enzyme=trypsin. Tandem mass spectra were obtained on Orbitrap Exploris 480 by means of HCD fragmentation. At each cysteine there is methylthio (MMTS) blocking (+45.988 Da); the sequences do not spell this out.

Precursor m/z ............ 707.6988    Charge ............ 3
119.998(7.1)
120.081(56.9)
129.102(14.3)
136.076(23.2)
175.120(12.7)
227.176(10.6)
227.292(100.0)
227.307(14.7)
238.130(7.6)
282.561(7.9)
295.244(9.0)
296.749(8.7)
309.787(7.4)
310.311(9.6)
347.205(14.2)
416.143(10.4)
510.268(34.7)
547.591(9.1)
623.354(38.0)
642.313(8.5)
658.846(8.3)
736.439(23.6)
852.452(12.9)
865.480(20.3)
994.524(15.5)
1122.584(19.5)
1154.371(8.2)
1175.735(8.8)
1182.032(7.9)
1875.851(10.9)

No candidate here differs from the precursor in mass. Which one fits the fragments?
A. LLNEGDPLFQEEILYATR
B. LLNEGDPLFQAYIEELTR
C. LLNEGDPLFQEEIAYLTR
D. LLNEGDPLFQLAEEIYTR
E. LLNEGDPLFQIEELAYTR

A fits best. The b and y ion matches total 11 for A, 6 for B, 9 for C, 6 for D and 8 for E.

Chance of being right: 99%
Ion assignments:
175.120	y1 +R
347.205	y3 +AT
510.268	y4 +Y
623.354	y5 +L
736.439	y6 +I
865.480	y7 +E
994.524	y8 +E
1122.584	y9 +Q
227.176	b2 +LL
642.313	b6
852.452	b8 +PL
416.143	int(NEGD)
120.081	imm F
136.076	imm Y